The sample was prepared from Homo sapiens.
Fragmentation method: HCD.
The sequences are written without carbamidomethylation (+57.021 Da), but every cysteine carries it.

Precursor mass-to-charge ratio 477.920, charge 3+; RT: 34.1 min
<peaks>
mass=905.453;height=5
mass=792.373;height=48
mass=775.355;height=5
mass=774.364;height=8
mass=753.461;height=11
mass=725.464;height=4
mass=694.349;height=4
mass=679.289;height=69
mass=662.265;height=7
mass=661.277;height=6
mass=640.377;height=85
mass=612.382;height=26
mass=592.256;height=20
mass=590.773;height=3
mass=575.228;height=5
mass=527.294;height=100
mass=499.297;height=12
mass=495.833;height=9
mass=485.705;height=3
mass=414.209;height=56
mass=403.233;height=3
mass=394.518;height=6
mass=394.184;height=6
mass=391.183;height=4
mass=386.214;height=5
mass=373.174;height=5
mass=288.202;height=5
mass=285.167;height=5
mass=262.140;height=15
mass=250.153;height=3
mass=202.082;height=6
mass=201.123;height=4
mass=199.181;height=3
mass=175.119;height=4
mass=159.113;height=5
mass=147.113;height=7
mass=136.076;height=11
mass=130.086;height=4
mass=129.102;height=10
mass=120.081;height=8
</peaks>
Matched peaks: 147.113: y1 +K, 262.140: y2 +D, 391.183: y3 +E, 592.256: y5 +NS, 679.289: y6 +S, 792.373: y7 +L, 905.453: y8 +I, 285.167: b2 +RQ, 414.209: b3 +E, 527.294: b4 +L, 640.377: b5 +I, 753.461: b6 +L, 129.102: y1-H2O, 130.086: y1-NH3, 373.174: y3-H2O, 575.228: y5-NH3, 661.277: y6-H2O, 662.265: y6-NH3, 774.364: y7-H2O, 386.214: a3, 499.297: a4, 612.382: a5, 725.464: a6, 201.123: int(LS), 202.082: int(SN)
Suggested sequence: RQELILSNSEDK (prob. 99%)
Chemical formula: C59H102N18O23
Monoisotopic mass: 1430.7365 Da
Source protein: Coatomer subunit alpha (COPA, P53621)
Residues: 260-271
Taxon: Homo sapiens
Order taken from the database: R1-Q2, N8-S9